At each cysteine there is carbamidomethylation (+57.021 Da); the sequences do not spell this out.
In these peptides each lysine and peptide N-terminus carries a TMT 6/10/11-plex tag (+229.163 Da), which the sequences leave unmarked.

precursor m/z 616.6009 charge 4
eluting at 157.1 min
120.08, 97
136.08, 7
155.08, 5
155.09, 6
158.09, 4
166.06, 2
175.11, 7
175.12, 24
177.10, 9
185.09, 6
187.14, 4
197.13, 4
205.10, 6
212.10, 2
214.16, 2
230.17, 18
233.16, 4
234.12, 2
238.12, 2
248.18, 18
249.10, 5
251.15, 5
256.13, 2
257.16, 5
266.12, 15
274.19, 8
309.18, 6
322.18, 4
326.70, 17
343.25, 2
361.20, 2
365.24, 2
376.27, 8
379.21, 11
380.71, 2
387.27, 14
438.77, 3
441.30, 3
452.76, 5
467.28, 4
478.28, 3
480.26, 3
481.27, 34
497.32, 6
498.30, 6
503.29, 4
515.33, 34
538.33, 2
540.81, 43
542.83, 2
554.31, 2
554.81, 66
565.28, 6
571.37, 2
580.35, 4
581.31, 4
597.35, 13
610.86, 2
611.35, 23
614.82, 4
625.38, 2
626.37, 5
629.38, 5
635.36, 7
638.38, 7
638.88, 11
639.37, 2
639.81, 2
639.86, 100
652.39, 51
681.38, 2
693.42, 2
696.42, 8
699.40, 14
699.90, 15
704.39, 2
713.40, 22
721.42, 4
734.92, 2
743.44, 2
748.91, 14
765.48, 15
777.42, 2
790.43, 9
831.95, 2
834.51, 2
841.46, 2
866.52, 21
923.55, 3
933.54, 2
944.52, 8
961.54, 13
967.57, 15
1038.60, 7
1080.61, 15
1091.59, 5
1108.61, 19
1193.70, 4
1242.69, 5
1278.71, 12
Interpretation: RFLNSGGFIGFATTIHQIVR, 99%
Calculated mass: 2462.3749 Da
Bond coverage: 14 of 19
Peak annotations: imm(F) = 120.08, y(1)-NH3 = 158.09, y(1) = 175.12, internal GF-CO = 177.10, internal GF = 205.10, whole tag = 230.17, internal IH = 251.15, y(2)-NH3 = 257.16, internal HQ = 266.12, y(2) = 274.19, y(5)^2+ = 326.70, internal IHQ = 379.21, y(3) = 387.27, b(6)^2+ = 452.76, internal HQIV = 478.28, internal TIHQ = 480.26, b(7)^2+ = 481.27, y(4)-H2O = 497.32, y(4)-NH3 = 498.30, y(4) = 515.33, b(8)^2+ = 554.81, b(9)^2+ = 611.35, y(5)-NH3 = 635.36, b(10)^2+ = 639.86, y(5) = 652.39, b(11)-H2O^2+ = 704.39, b(11)^2+ = 713.40, b(4)-NH3 = 743.44, b(12)^2+ = 748.91, y(6) = 765.48, b(13)-H2O^2+ = 790.43, y(7) = 866.52, a(7) = 933.54, b(7)-NH3 = 944.52, b(7) = 961.54, y(8) = 967.57, y(9) = 1038.60, a(8) = 1080.61, b(8)-NH3 = 1091.59, b(8) = 1108.61, y(11) = 1242.69, b(10) = 1278.71

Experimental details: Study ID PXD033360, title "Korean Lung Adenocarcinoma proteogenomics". Sample species: Homo sapiens. Conditions of this sample: material: lung tissue; clinical group: never-smoker lung adenocarcinoma without EGFR or ALK alteration; extract: tryptic peptides, high-pH reversed-phase fraction, global proteome; fraction: 5. The digesting enzyme was trypsin. The spectra come from Q Exactive, and fragmentation was by HCD.